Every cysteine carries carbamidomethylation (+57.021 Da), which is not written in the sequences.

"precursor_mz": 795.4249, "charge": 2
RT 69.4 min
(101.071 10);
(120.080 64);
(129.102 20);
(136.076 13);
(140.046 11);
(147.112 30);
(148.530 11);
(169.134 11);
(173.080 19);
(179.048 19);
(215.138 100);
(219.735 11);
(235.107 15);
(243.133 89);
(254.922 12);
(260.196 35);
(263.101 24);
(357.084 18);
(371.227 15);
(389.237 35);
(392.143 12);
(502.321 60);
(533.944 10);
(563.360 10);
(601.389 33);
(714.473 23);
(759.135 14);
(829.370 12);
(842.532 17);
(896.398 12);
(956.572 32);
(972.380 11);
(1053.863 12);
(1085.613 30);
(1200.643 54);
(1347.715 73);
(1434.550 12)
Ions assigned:
* 101.071 = Imm-Q
* 120.080 = Imm-F
* 129.102 = y_1-H2O
* 147.112 = y_1
* 215.138 = a_2
* 235.107 = int(FD-CO)
* 243.133 = b_2
* 260.196 = y_2
* 263.101 = int(FD)
* 371.227 = y_3-H2O
* 389.237 = y_3
* 392.143 = int(EFD)
* 502.321 = y_4
* 601.389 = y_5
* 714.473 = y_6
* 842.532 = y_7
* 956.572 = y_8
* 1085.613 = y_9
* 1200.643 = y_10
* 1347.715 = y_11
Rank 1: LEFDENQLVLELK
Confidence in the match: 99%
Molecular formula: C72H116N16O24
Calculated monoisotopic mass: 1588.8348 Da
Precursor error: +0.3 ppm
Intensity explained: 78%
Cleavages seen: 11 of 12
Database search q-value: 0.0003
Source protein: UV excision repair protein RAD23 (LOC116298505, A0A6P8I2V1)
Position in protein: 15-27

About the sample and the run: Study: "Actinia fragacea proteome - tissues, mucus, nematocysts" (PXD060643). This one is from Actinia fragacea. Sample details: extract: SDT buffer protein extract, trypsin digest. The peptides come from proteins digested with trypsin. Acquired on Q Exactive HF.